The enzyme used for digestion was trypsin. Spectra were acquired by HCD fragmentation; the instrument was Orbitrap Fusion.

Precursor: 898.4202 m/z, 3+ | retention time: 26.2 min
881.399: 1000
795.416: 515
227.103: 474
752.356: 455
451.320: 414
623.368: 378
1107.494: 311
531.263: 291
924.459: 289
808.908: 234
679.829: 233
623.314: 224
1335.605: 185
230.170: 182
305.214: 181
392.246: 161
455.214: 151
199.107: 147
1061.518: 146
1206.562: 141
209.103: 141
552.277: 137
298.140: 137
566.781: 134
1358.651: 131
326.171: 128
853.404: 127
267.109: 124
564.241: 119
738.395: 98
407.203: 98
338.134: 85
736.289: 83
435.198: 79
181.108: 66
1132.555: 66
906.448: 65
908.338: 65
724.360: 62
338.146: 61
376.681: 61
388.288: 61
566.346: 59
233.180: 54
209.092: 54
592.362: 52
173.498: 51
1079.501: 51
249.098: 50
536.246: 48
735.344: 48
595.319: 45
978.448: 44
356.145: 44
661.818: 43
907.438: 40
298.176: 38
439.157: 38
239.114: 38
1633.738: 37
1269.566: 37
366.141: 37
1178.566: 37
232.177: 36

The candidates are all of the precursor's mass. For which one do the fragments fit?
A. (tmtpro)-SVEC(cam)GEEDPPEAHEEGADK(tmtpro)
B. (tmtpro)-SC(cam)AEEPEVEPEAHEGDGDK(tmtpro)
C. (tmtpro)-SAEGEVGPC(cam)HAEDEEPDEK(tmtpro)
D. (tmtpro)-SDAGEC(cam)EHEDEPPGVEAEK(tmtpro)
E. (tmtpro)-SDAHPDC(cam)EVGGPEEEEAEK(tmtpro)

It's B: (tmtpro)-SC(cam)AEEPEVEPEAHEGDGDK(tmtpro). Matched b and y ions stand at 3 for A, 21 for B, 2 for C, 2 for D and 2 for E.

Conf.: almost certain
Interpreted peaks:
ion	m/z
int AH-CO	181.108
int EP-CO	199.107
int EP-H2O	209.092
int AH	209.103
int EP	227.103
int HE-CO	239.114
int HE-H2O	249.098
int HE	267.109
int PEA	298.140
tag ion	305.214
int PEV	326.171
int EEP-H2O	338.134
int EAH	338.146
int EEP	356.145
b1	392.246
int PEAH	435.198
int HEGD	439.157
y1	451.320
int EPEV	455.214
y7++	531.263
b2	552.277
int PEAHE	564.241
y2	566.346
y8++	566.781
a3	595.319
b3	623.314
y3	623.368
y10++	679.829
a4	724.360
y11-H2O++	735.344
y4	738.395
b4	752.356
y5	795.416
a5	853.404
b5	881.399
y6-H2O	906.448
y6-NH3	907.438
y6	924.459
b6	978.448
y7	1061.518
a7	1079.501
b7	1107.494
y8	1132.555
a8	1178.566
b8	1206.562
b9	1335.605
y10	1358.651